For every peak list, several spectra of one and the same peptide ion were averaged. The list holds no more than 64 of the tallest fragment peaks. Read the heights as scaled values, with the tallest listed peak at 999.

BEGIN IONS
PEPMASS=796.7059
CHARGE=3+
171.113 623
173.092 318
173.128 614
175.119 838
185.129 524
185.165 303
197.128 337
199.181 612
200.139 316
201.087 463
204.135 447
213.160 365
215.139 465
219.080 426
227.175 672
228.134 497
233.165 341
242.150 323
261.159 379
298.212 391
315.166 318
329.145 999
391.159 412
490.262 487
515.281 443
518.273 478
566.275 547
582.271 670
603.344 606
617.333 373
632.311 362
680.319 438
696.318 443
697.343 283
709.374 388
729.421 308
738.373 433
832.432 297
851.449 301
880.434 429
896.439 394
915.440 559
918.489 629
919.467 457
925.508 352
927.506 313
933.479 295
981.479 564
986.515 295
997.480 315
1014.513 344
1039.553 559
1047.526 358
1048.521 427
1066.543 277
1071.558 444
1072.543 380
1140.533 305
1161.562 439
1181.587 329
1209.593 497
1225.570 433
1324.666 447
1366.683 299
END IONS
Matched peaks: 175.119 = y1 +R, 566.275 = y4 +PYM, 680.319 = y5 +N, 880.434 = y7 +SL, 981.479 = y8 +T, 1225.570 = y10 +PM[+15.9949], 201.087 = b2 +AE, 329.145 = b3 +Q, 1048.521 = b9, 1161.562 = y10-CH4SO, 173.092 = a2
Best candidate: AEQISMIFQDPM[+15.9949]TSLNPYMR - 40% / AEQISM[+15.9949]IFQDPMTSLNPYMR - 35% / AEQISMIFQDPMTSLNPYM[+15.9949]R - 15%
Positional isomers that this scan does not fully resolve.
Source protein: Oligopeptide transport ATP-binding protein OppD (oppD, P76027)
Position in protein: 103-122
Species: Escherichia coli

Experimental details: Sample species: Escherichia coli. Frag. method: HCD.